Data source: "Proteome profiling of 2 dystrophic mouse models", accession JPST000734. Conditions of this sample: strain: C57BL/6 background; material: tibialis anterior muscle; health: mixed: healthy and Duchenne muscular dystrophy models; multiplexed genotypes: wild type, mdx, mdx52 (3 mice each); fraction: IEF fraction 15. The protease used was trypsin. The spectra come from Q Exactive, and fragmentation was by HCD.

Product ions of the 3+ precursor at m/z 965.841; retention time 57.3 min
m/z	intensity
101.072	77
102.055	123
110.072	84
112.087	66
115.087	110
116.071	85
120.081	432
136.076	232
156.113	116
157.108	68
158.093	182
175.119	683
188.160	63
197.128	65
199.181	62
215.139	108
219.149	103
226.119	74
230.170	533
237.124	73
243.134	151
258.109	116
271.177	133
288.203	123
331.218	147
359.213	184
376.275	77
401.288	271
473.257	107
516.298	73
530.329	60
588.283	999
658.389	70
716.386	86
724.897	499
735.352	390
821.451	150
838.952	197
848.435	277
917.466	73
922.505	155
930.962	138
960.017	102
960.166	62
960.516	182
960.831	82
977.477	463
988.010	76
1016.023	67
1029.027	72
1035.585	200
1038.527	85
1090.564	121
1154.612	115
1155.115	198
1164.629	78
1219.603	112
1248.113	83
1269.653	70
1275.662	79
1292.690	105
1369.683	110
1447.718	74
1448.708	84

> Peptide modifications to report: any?
Yes. To report: a TMT 6/10/11-plex tag on the N-terminus.

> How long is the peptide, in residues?
A total of 21 residues.

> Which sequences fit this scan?
[TMT6plex]-ENDFIEIELDRQELTYQELLR (confidence 99%)

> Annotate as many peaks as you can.
588.28 (b3), 175.12 (y1), 230.17 (intact tag), 724.90 (y11++), 977.48 (b6), 120.08 (Imm-F), 735.35 (b4), 848.44 (b5), 401.29 (y3), 136.08 (Imm-Y), 1035.59 (y8), 1155.12 (y18++ M+1), 838.95 (y13++), 359.21 (b1), 158.09 (y1-NH3), 960.52 (y15++ M+1), 922.51 (y7), 243.13 (internal-IE), 821.45 (y6), 331.22 (a1), 930.96 (b13++), 271.18 (y2-NH3), 288.20 (y2), 102.06 (Imm-E), 1090.56 (b7), 258.11 (internal-QE), 1154.61 (y18++), 1219.60 (b8), 215.14 (internal-LT), 473.26 (b2), 1292.69 (y10), 960.02 (y15++), 716.39 (y11-NH3++), 1248.11 (b18++), 1275.66 (y10-NH3), 1164.63 (y9), 101.07 (Imm-Q), 1447.72 (b10), 1029.03 (b15-H2O++), 658.39 (y5), 157.11 (y1-H2O), 1016.02 (y16-NH3++), 112.09 (Imm-R-NH3), 197.13 (internal-LT-H2O), 960.17 (p-NH3+++), 530.33 (y4)

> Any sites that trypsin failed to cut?
1 missed, following R11.

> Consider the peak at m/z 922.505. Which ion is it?
The peak at m/z 922.505 is the ion y7, which here means the last 7 residues (TYQELLR), charge 1+.

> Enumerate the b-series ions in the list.
b1, b2, b3, b4, b5, b6, b7, b8, b10, b13 and b18.